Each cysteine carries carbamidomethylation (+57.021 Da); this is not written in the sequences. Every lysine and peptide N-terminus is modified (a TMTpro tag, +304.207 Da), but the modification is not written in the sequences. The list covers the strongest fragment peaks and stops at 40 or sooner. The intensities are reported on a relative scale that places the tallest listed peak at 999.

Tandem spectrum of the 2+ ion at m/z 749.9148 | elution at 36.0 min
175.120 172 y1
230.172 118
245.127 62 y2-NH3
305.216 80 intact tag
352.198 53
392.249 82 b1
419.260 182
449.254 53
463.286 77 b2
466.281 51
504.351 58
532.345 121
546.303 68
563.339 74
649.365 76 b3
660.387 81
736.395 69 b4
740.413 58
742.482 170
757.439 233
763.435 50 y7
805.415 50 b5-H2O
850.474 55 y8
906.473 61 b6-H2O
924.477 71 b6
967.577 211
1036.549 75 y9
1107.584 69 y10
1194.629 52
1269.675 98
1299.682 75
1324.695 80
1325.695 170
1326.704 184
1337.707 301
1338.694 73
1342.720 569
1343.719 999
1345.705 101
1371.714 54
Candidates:
* SAWSSTLTVSR (prob. 99%)
Modified residues: only the fixed ones
Chemical formula: C59[13C]7H108N16[15N]2O21
Precursor error: +2.6 ppm
Share of listed intensity explained: 20%
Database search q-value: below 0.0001
Organism: Mus musculus
Precursor neutral mass: 1497.815 Da
Residues the ladder does not order: S5-T6, L7-S10
Likely also present: NLPLPPPPPPR, 2+, precursor 749.96. Ions: y4 466.281, b2 532.345, y6 660.387, b4 742.482, y7 757.439, y9 967.577

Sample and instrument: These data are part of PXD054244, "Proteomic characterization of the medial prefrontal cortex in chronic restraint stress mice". Species sampled: Mus musculus. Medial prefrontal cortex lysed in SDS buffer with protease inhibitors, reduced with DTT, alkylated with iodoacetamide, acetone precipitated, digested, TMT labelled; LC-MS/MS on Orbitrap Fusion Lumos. Recorded for this sample: material: medial prefrontal cortex. Proteins were digested with trypsin. Which instrument? Orbitrap Fusion Lumos.